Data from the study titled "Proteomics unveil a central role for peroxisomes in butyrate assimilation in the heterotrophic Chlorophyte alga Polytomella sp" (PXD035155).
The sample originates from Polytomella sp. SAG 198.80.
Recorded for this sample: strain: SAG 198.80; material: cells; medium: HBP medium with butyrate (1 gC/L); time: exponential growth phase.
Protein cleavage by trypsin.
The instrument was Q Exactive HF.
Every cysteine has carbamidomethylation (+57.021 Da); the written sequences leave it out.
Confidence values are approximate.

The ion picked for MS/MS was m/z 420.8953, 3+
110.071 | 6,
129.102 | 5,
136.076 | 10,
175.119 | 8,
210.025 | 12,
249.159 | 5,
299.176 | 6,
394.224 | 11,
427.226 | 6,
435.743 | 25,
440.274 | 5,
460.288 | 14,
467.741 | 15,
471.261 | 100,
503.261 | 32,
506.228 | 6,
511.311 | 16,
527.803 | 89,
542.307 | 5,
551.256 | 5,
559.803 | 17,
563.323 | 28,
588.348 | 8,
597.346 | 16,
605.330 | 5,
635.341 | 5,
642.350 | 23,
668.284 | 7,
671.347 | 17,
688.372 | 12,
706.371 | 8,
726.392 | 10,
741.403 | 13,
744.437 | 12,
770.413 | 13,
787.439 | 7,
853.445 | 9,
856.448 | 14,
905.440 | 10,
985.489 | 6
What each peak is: y8-64(2+) = 471.261; y9-64(2+) = 527.803; y8(2+) = 503.261; y7-64(2+) = 435.743; y5-17 = 671.347; y9(2+) = 559.803; y7(2+) = 467.741; y6-17 = 770.413; y5 = 688.372; y6(2+) = 394.224; y1 = 175.119; y6 = 787.439; y4-17 = 542.307
Proposed sequence: AALAM(+15.99)VEEVRR (high)
Modifications: oxidation on M5
Elemental formula: C52H93N17O17S
Bond coverage: 6 of 10
Protein: H(+)-exporting diphosphatase (PPAR00522_LOCUS9440, A0A6U0VPJ2)
Residues: 607-617
Residues whose order the peaks leave open: E7-R10